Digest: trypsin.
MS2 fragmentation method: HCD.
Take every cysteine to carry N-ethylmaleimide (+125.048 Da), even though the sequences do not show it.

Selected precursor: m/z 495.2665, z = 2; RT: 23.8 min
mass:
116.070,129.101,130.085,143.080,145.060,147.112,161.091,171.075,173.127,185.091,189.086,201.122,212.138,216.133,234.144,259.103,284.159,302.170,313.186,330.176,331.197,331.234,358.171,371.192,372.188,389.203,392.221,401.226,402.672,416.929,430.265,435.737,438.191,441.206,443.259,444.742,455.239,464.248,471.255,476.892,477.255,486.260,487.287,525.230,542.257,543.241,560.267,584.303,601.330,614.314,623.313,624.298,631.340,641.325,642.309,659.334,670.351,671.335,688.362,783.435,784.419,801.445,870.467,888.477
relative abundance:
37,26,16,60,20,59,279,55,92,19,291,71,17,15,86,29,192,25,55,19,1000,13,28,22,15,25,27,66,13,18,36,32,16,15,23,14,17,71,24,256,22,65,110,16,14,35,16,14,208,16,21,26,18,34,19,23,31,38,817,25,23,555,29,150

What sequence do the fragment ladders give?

The uncharged mass of the precursor at m/z 495.2665 (2+) is 988.518 Da.

y series, read from the C-terminus, starting from water plus a proton (19.018):
y1 147.112: +128.094 = K
y2 234.144: +87.032 = S
y3 331.197: +97.053 = P
y4 430.265: +99.068 = V
y5 487.287: +57.022 = G
y6 601.330: +114.043 = N
y7 688.362: +87.032 = S
y8 801.445: +113.083 = L/I
y9 888.477: +87.032 = S
The last y ion falls 101.05 short of MH+, which corresponds to T

b series from the N-terminal end, starting value H+ (1.007):
b2 189.086: +188.079 = possibly G + M, or S + T (order not shown)
b3 302.170: +113.084 = L/I
b4 389.203: +87.033 = S
b6 560.267: +171.064 = possibly G + N (order not shown)
b7 659.334: +99.067 = V
Beyond the last b ion, up to the whole peptide (MH+, less water): 312.18 = an unresolved gap

Peptide match TSLSNGVPSK; calc. mass 988.519 Da. These steps cannot tell L from I.

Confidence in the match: 0.99
Assignments: y1 (147.112); y2 (234.144); y3 (331.197); y4 (430.265); y5 (487.287); y6 (601.330); y7 (688.362); y8 (801.445); y8(2+) (401.226); y9 (888.477); y9(2+) (444.742); b2 (189.086); b3 (302.170); b4 (389.203); b6 (560.267); b7 (659.334); y1-H2O (129.101); y1-NH3 (130.085); y2-H2O (216.133); y3-H2O (313.186); y6-NH3 (584.303); y7-H2O (670.351); y7-NH3 (671.335); y8-H2O (783.435); y8-NH3 (784.419); y8-H2O(2+) (392.221); y9-H2O (870.467); y9-H2O(2+) (435.737); b2-H2O (171.075); b3-H2O (284.159); b4-H2O (371.192); b6-H2O (542.257); b6-NH3 (543.241); b7-H2O (641.325); b7-NH3 (642.309); a2 (161.091); a7 (631.340); precursor-H2O(2+) (486.260); internal SL-CO (173.127); internal PS (185.091); internal SL (201.122); internal SNG (259.103); internal SNGV (358.171); internal LSNG (372.188)